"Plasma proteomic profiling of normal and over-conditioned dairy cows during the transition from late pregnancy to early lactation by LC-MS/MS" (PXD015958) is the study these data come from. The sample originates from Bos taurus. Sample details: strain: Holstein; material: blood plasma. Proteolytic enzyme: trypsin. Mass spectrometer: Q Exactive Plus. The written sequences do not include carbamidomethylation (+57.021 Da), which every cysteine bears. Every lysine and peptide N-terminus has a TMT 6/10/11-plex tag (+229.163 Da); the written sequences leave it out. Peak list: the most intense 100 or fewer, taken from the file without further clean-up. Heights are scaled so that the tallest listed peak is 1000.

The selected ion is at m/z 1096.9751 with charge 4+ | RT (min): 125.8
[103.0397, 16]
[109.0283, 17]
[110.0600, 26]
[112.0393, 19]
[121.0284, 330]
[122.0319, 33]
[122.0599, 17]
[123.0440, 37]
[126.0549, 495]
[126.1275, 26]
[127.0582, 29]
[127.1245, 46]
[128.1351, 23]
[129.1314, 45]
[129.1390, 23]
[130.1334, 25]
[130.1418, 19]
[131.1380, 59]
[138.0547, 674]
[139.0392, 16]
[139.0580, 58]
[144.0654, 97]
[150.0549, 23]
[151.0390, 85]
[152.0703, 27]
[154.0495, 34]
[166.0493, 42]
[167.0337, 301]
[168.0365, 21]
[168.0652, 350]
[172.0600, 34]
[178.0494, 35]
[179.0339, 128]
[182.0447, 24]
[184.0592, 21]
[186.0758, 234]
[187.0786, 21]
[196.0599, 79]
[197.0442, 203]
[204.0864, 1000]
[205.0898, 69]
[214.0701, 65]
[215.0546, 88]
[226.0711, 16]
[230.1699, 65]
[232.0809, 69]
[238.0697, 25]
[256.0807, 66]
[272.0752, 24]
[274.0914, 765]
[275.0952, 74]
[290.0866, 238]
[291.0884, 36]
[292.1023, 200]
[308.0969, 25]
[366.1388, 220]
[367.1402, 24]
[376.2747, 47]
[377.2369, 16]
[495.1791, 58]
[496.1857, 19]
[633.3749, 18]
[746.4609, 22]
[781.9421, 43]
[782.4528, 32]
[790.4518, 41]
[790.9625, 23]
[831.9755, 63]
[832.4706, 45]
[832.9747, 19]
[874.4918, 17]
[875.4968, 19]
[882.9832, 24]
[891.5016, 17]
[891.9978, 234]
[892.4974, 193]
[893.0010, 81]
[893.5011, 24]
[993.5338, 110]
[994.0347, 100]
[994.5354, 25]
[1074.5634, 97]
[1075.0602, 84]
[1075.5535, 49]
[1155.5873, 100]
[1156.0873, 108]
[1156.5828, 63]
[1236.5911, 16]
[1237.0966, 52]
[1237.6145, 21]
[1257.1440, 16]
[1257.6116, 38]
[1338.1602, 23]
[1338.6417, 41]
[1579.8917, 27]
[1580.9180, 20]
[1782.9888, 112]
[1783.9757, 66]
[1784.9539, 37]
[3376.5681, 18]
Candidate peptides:
1) FNLTEIQEK, glycosylated (about 2805 Da of glycan, composition uncertain), probability 0.90
Observed mass: 4383.871 Da
Labelled peaks:
- 204.0864: oxonium HexNAc
- 138.0547: oxonium HexNAc fragment
- 168.0652: oxonium HexNAc-2H2O
- 290.0866: oxonium NeuGc-H2O
- 891.9978: Y1++
- 186.0758: oxonium HexNAc-H2O
- 366.1388: oxonium HexHexNAc
- 892.4974: Y1++ M+1
- 1782.9888: Y1
- 993.5338: Y2++
- 1156.0873: Y4++ M+1
- 1155.5873: Y4++
- 994.0347: Y2++ M+1
- 144.0654: oxonium HexNAc fragment
- 1074.5634: Y3++
- 1075.0602: Y3++ M+1
- 893.0010: Y1++ M+2
- 205.0898: oxonium HexNAc M+1
- 230.1699: whole tag
- 1156.5828: Y4++ M+2
- 131.1380: reporter ion
- 139.0580: oxonium HexNAc fragment M+1
- 1075.5535: Y3++ M+2
- 376.2747: y1
- 127.1245: reporter ion
- 129.1314: reporter ion
- 790.4518: Y0++
- 291.0884: oxonium NeuGc-H2O M+1
- 1579.8917: Y0
- 126.1275: reporter ion
- 130.1334: reporter ion
- 308.0969: oxonium NeuGc
- 994.5354: Y2++ M+2
- 367.1402: oxonium HexHexNAc M+1
- 893.5011: Y1++ M+3
- 128.1351: reporter ion
- 129.1390: reporter ion
- 746.4609: y4
- 187.0786: oxonium HexNAc-H2O M+1
- 130.1418: reporter ion
- 875.4968: y5
- 633.3749: y3
- 377.2369: b1